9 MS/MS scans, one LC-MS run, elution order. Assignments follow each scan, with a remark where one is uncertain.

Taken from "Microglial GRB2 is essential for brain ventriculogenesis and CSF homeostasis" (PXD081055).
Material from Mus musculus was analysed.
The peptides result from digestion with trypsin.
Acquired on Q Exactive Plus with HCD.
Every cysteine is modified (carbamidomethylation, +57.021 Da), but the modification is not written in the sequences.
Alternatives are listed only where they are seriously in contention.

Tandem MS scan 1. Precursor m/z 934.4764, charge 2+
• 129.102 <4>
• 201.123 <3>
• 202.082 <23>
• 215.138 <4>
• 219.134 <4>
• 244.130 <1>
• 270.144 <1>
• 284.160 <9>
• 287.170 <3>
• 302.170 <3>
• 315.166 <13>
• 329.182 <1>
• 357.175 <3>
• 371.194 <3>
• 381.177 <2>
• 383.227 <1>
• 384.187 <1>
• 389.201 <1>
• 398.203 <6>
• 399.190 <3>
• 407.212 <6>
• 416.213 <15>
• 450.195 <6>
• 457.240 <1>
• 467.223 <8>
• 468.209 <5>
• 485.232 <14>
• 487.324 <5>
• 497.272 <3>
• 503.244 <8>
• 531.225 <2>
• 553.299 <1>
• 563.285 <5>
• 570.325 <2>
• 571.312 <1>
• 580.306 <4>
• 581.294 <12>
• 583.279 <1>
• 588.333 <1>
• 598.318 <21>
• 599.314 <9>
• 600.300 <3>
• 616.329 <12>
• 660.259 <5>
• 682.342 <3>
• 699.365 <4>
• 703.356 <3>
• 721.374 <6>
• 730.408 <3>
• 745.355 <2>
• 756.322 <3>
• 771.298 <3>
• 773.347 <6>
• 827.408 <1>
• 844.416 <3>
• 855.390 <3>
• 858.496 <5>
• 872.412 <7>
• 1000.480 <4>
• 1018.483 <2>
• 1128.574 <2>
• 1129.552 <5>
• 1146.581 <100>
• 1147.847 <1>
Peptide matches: no confident match

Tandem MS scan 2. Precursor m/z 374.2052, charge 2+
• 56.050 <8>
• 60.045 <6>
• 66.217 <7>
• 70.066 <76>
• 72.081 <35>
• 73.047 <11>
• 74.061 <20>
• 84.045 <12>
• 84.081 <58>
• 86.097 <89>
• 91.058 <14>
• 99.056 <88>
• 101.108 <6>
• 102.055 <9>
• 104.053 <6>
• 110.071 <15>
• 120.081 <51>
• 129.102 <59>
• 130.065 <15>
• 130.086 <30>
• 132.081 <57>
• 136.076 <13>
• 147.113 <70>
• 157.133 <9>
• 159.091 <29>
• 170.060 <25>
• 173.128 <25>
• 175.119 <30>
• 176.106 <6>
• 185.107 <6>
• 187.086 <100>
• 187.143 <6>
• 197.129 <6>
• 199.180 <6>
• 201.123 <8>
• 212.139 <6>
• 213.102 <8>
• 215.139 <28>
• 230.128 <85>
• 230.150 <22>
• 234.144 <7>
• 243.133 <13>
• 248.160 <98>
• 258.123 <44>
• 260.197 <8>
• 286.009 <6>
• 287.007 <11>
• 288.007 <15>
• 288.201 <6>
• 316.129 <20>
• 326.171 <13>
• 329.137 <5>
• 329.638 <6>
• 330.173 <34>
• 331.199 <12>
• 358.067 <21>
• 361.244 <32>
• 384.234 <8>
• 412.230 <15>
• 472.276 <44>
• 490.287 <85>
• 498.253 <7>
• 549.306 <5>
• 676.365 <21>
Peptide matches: unidentified

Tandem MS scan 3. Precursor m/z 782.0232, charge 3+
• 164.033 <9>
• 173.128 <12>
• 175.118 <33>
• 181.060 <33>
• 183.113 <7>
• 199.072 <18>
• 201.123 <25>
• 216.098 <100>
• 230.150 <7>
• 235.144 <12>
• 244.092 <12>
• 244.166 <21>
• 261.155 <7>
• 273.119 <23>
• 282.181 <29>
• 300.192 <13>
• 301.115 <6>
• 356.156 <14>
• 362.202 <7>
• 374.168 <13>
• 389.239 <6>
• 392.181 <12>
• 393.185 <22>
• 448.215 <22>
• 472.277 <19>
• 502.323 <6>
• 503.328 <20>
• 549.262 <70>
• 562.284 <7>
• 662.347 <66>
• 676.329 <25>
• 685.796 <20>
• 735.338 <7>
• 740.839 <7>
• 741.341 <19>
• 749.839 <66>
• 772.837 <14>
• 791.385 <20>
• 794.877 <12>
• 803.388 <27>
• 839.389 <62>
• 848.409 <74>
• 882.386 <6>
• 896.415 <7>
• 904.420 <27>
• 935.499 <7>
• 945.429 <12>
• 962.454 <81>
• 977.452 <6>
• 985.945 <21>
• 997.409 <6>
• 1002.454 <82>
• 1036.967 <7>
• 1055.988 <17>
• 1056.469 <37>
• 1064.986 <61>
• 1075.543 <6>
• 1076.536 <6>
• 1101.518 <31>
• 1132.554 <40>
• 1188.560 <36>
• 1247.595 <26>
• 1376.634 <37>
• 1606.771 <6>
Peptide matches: no reliable match

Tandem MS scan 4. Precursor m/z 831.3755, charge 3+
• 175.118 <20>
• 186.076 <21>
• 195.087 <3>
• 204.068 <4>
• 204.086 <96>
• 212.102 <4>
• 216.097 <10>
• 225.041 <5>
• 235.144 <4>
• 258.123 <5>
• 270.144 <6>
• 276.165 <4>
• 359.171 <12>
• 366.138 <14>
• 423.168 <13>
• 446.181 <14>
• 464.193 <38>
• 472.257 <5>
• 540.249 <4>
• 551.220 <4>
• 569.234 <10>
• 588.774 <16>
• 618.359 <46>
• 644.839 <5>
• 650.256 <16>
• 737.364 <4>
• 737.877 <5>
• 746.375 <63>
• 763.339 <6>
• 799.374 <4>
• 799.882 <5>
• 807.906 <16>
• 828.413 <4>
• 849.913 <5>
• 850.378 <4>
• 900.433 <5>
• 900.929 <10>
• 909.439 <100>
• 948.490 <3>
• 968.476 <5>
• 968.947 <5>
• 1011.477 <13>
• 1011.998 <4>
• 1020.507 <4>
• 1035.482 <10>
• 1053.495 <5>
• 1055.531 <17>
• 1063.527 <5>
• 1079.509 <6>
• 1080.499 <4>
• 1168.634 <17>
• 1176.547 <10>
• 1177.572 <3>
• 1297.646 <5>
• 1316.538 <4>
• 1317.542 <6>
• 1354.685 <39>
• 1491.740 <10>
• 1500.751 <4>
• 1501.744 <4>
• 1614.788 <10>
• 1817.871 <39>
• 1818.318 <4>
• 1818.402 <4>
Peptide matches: none found

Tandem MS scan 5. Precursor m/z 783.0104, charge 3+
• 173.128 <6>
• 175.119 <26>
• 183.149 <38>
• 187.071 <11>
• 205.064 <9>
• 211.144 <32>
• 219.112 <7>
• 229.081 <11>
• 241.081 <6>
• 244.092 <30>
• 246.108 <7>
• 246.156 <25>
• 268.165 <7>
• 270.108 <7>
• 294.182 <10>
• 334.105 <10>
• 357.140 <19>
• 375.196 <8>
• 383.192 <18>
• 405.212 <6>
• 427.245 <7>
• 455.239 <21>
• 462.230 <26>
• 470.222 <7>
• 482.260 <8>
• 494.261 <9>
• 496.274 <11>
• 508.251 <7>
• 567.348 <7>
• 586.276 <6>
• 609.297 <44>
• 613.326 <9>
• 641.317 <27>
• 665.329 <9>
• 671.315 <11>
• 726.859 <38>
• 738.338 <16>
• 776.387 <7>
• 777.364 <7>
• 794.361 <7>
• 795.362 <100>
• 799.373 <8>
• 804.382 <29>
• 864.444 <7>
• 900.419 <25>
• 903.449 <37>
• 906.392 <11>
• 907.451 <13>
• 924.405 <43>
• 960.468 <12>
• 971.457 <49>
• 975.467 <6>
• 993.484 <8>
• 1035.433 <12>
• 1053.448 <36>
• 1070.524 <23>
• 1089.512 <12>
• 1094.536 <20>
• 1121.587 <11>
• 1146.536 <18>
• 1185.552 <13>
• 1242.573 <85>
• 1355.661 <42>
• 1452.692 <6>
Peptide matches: no reliable match

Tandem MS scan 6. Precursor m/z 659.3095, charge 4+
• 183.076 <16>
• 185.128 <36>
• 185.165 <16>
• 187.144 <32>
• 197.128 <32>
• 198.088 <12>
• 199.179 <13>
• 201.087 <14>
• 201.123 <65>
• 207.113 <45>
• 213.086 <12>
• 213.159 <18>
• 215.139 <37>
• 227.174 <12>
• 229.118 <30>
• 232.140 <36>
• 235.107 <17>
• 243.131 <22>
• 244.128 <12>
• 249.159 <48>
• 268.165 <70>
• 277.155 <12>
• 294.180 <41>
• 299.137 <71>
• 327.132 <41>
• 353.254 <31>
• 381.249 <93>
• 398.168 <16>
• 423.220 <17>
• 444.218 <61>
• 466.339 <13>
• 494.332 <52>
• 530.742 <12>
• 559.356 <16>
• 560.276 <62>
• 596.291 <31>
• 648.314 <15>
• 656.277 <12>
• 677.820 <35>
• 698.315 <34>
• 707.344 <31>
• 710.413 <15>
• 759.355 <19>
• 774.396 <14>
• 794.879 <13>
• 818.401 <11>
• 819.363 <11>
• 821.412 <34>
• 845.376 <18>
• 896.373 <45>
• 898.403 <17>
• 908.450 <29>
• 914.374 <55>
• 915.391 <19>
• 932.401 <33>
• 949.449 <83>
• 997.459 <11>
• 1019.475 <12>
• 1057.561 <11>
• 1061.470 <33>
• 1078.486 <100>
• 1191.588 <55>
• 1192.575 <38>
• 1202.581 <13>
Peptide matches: none found

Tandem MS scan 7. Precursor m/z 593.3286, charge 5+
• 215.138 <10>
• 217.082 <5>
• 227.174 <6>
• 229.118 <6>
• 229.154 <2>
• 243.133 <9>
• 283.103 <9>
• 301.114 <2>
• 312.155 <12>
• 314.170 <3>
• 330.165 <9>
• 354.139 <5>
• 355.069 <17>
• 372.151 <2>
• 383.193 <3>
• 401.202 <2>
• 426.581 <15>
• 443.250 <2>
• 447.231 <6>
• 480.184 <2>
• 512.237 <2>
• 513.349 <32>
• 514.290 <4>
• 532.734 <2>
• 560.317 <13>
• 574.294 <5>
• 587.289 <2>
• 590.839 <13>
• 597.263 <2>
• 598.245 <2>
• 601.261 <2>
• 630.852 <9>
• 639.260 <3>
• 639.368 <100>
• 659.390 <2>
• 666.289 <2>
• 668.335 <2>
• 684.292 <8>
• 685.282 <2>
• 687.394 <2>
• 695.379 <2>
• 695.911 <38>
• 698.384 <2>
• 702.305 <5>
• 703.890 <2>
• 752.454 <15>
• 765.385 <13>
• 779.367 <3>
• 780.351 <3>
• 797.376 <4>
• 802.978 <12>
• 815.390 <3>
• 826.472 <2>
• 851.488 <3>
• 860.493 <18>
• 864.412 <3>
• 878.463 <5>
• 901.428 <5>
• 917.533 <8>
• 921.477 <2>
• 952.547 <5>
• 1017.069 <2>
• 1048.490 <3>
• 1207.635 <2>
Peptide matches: no confident match

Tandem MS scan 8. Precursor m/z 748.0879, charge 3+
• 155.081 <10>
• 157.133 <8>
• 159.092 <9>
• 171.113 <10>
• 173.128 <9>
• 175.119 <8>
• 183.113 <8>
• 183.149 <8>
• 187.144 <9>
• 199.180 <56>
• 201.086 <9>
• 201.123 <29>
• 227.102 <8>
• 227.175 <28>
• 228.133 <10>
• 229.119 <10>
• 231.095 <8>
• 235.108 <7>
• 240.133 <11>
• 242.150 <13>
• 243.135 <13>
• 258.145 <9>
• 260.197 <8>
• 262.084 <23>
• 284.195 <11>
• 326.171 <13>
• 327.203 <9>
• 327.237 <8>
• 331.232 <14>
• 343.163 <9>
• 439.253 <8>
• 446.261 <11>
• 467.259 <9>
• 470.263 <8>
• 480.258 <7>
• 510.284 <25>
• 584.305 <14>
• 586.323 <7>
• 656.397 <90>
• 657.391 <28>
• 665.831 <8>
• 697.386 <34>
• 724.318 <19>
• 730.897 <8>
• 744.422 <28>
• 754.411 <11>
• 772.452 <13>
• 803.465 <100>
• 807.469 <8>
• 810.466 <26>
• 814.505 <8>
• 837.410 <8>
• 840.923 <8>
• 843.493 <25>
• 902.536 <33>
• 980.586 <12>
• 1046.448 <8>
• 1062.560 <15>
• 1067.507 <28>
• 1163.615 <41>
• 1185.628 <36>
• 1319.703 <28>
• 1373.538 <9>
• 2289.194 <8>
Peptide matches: unassigned

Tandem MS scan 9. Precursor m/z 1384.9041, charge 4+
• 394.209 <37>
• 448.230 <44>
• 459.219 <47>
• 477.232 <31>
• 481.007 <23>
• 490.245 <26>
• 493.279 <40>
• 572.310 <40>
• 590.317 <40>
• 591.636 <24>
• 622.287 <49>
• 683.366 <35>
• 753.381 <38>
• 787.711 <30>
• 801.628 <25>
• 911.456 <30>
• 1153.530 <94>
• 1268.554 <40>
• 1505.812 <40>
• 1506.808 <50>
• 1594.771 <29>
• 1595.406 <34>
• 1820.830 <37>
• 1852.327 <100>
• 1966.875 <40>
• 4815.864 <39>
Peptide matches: no reliable match